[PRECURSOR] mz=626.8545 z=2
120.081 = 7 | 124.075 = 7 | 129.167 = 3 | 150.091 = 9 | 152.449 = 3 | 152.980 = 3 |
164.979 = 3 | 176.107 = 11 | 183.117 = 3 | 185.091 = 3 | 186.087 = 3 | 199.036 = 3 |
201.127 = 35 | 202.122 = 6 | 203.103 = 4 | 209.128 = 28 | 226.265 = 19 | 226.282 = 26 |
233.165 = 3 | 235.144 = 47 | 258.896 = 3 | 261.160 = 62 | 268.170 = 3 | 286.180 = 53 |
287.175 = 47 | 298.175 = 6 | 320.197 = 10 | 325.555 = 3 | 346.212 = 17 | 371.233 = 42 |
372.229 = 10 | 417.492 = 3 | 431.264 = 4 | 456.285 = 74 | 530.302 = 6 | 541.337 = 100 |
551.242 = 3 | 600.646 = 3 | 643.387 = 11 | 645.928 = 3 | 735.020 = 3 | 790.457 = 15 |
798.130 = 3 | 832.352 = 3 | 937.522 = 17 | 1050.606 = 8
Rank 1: TTLFFINQLR (90%)
Mods: none; Formula: C59H93N15O15; Intensity explained: 11%
Explained peaks:
imm. F 120.081
b2-H2O 185.091
b2 203.103
b3-H2O 298.175
y4 530.302
y5 643.387
y6 790.457
y7 937.522
y8 1050.606

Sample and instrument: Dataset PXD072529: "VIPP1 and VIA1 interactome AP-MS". The study covers Synechocystis sp. PCC 6803 and Chlamydomonas reinhardtii. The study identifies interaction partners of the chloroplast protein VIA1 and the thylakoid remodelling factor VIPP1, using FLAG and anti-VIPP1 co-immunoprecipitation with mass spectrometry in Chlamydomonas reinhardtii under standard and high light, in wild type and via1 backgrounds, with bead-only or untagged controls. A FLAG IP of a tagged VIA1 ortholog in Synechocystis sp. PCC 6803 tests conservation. Recorded for this sample: extract: co-immunoprecipitation eluate, in-gel trypsin digest. Digestion protease: trypsin. These are HCD spectra.